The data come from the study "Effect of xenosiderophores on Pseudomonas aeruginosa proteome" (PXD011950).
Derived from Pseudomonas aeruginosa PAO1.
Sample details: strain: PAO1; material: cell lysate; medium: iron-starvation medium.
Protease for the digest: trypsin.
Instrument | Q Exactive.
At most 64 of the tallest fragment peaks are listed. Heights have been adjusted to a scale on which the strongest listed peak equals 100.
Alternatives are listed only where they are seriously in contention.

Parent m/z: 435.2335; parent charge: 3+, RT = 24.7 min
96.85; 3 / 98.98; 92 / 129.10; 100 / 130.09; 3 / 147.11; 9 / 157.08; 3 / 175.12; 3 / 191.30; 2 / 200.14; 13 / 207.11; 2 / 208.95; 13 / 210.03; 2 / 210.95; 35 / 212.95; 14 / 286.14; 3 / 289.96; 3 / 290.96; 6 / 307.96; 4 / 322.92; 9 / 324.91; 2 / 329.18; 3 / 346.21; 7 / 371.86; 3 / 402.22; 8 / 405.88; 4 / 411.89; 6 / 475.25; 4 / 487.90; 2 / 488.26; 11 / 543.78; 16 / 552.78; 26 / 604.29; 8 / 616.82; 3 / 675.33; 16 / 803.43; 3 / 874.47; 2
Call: AKETAKAEEAGAK
Estimated probability: 0.99
Elemental formula: C54H94N16O21; Error: +0.6 ppm; Share of listed intensity explained: 53%; Bond coverage: 11 of 12; Protein: Toluene tolerance protein (PA4453, Q9HVW4); Taxon: Pseudomonas aeruginosa; Precursor neutral mass: 1302.679 Da; Stretches of unproven order: A10-G11
Peak assignments: 129.10 y1-H2O | 552.78 y11++ | 675.33 y7 | 543.78 b11++ | 200.14 b2 | 488.26 y10++ | 147.11 y1 | 604.29 y6 | 402.22 y8++ | 346.21 y4 | 475.25 y5 | 616.82 y12++ | 130.09 y1-NH3 | 803.43 y8 | 329.18 b3 | 874.47 y9